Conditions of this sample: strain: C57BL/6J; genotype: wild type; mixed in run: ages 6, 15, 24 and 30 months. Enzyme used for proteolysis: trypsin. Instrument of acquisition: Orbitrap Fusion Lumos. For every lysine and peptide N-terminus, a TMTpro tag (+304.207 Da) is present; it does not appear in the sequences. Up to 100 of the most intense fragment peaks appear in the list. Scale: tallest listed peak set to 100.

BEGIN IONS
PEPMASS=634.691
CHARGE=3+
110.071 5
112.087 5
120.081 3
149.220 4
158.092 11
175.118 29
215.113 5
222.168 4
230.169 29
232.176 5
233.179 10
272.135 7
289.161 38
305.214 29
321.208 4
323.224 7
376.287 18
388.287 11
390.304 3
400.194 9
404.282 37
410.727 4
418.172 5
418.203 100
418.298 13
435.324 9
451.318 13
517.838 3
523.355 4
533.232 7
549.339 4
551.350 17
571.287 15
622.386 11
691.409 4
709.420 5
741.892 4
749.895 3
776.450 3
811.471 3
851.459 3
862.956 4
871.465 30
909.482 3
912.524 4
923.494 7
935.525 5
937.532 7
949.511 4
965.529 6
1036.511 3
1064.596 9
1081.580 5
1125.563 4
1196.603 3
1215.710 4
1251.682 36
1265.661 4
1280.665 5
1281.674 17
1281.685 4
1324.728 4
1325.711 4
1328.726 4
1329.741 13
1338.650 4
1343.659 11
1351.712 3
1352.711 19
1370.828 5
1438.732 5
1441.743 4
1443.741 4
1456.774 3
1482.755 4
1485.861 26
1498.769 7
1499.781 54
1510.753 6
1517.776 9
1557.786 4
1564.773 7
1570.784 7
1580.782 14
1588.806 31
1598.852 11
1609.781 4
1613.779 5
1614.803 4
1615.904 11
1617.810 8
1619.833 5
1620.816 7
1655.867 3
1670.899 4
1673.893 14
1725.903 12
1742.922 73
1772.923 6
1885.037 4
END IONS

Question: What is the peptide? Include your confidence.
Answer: VFASEVKDEGGR (99%)

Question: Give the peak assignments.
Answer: 175.118 is y1 | 289.161 is y3 | 418.203 is y4 | 533.232 is y5 | 965.529 is y6 | 1064.596 is y7 | 1280.665 is y9 | 1351.712 is y10 | 1498.769 is y11 | 749.895 is y11(2+) | 404.282 is b1 | 551.350 is b2 | 622.386 is b3 | 709.420 is b4 | 937.532 is b6 | 1670.899 is b10 | 158.092 is y1-17 | 215.113 is y2-17 | 272.135 is y3-17 | 400.194 is y4-18 | 691.409 is b4-18 | 376.287 is a1 | 523.355 is a2 | 776.450 is int(EVKD) | 112.087 is Imm-R-17 | 120.081 is Imm-F | 305.214 is cleaved tag

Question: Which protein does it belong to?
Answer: AMP deaminase 1 (Ampd1, Q3V1D3), residues 24 to 35.

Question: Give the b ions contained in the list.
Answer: b1, b2, b3, b4, b6 and b10.

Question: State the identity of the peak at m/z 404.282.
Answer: Assignment for m/z 404.282: b1, i.e. the first residue (V), charge 1+.

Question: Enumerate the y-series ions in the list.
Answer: y1, y3, y4, y5, y6, y7, y9, y10 and y11.